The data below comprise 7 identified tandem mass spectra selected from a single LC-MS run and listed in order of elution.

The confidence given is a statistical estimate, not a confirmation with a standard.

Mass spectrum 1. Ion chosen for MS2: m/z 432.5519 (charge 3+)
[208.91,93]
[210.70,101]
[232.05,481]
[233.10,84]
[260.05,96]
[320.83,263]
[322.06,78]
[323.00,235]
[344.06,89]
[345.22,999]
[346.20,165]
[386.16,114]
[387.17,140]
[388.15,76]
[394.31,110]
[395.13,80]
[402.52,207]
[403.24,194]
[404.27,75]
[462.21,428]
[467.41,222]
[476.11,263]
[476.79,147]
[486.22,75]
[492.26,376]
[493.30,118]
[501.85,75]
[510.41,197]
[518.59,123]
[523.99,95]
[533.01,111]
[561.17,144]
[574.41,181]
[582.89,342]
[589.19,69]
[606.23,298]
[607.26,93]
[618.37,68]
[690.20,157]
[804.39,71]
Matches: {"MKETAENFLGR": "almost certain, 99%"}
Fragment matches:
232.05,y2
345.22,y3
492.26,y4
606.23,y5
518.59,y9 2+
582.89,y10 2+
260.05,b2
690.20,b6
804.39,b7
402.52,b7 2+
476.11,b8 2+
533.01,b9 2+
589.19,y5-NH3
462.21,a4
561.17,b5 or b10 2+
493.30,y4 13C
607.26,y5 13C

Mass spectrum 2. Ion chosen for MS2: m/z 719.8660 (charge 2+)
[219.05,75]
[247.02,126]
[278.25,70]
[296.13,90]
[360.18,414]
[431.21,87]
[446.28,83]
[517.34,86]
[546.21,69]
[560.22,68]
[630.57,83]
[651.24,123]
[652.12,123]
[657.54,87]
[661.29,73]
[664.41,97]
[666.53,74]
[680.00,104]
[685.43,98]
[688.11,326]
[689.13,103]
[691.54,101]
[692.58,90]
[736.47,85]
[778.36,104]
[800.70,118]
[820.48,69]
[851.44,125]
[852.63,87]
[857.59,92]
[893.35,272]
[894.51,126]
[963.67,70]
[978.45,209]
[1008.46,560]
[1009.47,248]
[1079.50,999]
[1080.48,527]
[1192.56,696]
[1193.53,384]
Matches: {"M(+15.99)VLADDNFATVVK": "almost certain, 99%"}
Fragment matches:
446.28,y4
517.34,y5
664.41,y6
778.36,y7
893.35,y8
1008.46,y9
1079.50,y10
1192.56,y11
247.02,b2
360.18,b3
431.21,b4
546.21,b5
661.29,b6
219.05,a2
894.51,y8 13C
1009.47,y9 13C
1080.48,y10 13C

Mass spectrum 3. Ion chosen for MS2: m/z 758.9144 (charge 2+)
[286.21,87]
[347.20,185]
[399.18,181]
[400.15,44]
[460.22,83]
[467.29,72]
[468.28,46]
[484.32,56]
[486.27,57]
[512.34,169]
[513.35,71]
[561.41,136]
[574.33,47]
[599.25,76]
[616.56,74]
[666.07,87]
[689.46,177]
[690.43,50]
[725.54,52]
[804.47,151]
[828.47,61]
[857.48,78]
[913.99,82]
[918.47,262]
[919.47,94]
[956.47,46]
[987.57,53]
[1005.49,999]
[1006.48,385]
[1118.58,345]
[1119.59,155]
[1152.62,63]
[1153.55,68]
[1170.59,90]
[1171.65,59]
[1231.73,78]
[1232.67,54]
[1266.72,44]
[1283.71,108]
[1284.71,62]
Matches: {"GEVLISNDGATILSK": "almost certain, 99%"}
Fragment matches:
347.20,y3
460.22,y4
561.41,y5
689.46,y7
804.47,y8
918.47,y9
1005.49,y10
1118.58,y11
1231.73,y12
616.56,y12 2+
666.07,y13 2+
286.21,b3
399.18,b4
512.34,b5
599.25,b6
828.47,b8
956.47,b10
1170.59,b12
1283.71,b13
987.57,y10-H2O
1152.62,b12-H2O
1153.55,b12-NH3
1266.72,b13-NH3
484.32,a5
857.48,a9
400.15,b4 13C
513.35,b5 13C
690.43,y7 13C
919.47,y9 13C
1006.48,y10 13C
1119.59,y11 13C
1171.65,b12 13C
1232.67,y12 13C
1284.71,b13 13C

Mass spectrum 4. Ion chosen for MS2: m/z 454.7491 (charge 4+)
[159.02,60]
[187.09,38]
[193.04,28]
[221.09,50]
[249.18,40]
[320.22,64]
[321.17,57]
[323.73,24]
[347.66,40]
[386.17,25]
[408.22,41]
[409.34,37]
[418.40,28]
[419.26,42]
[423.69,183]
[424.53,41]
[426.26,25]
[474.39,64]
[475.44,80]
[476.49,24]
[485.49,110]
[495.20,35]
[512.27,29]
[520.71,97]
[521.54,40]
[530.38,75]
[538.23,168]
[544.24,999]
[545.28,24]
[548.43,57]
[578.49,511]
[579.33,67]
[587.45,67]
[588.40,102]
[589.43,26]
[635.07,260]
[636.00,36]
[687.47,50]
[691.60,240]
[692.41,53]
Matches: {"SVFTIIDAPGHRDFIK": "almost certain, 99%"}
Fragment matches:
485.49,y8 2+
520.71,y9 2+
578.49,y10 2+
635.07,y11 2+
423.69,y11 3+
691.60,y12 2+
544.24,y14 3+
187.09,b2
548.43,b5
538.23,y14-H2O 3+
530.38,b5-H2O

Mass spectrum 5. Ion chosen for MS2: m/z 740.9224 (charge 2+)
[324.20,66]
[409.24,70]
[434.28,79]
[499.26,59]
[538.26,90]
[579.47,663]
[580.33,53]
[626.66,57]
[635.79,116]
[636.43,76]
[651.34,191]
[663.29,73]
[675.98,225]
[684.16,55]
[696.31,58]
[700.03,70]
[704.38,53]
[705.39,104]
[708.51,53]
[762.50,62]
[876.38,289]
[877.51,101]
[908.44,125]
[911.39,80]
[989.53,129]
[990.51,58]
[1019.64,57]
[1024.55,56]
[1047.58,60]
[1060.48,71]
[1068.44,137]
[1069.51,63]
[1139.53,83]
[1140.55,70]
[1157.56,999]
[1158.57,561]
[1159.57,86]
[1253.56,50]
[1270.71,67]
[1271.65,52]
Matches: {"LPIPAINVNDSVTK": "almost certain, 99%"}
Fragment matches:
434.28,y4
663.29,y6
762.50,y7
876.38,y8
989.53,y9
1060.48,y10
1157.56,y11
579.47,y11 2+
1270.71,y12
635.79,y12 2+
324.20,b3
1047.58,b10
1139.53,y11-H2O
1253.56,y12-NH3
1019.64,a10
877.51,y8 13C
990.51,y9 13C
1158.57,y11 13C
1271.65,y12 13C

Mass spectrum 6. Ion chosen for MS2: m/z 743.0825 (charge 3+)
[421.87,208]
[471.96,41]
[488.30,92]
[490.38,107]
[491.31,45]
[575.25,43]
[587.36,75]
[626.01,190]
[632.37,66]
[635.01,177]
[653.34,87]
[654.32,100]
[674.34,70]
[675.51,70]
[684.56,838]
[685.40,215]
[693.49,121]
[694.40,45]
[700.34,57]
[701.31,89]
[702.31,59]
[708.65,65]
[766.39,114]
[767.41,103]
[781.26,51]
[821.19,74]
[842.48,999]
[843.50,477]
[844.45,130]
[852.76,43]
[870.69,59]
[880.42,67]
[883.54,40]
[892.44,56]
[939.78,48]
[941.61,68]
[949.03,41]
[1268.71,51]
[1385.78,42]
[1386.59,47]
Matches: {"AFIGVVSNPVNSTVPIAAETLK": "highly likely, 90%"}
Fragment matches:
490.38,y4
632.37,y6
842.48,y8
421.87,y8 2+
941.61,y9
821.19,y16 2+
870.69,y17 2+
488.30,b5
587.36,b6
674.34,b7
1385.78,b14
693.49,b14 2+
1268.71,b13-H2O
635.01,b13-H2O 2+
684.56,b14-H2O 2+
491.31,y4 13C
843.50,y8 13C

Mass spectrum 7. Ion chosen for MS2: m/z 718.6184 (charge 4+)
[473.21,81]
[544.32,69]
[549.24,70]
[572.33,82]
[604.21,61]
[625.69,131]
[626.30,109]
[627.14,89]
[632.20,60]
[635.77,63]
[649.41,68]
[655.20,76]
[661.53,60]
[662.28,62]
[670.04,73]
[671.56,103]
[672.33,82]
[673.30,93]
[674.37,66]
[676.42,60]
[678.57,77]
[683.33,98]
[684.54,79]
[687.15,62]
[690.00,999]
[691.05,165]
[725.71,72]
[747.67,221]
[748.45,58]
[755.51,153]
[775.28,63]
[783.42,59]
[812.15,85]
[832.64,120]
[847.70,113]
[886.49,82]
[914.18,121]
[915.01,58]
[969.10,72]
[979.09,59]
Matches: {"ELPFGSTLSLYDVAGAPGVAADLSHIDR": "highly likely, 90%"}
Fragment matches:
690.00,y14 2+
832.64,y17 2+
914.18,y18 2+
544.32,b5
747.67,b14 2+

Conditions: The sample analysed here came from Trypanosoma cruzi Dm28c. The study looks for protein interactors of the mRNA export factors TcSub2 and TceIF4AIII in Trypanosoma cruzi, to find new parts of the trypanosome mRNA maturation and export machinery. Each bait purification is paired with a wild-type control purification. Experimental condition: strain: Dm28c; genotype: wild type. Enzymatic digestion was performed using trypsin. Acquired on LTQ Orbitrap XL ETD. Low-resolution MS/MS; allow 0.5 m/z on fragment masses.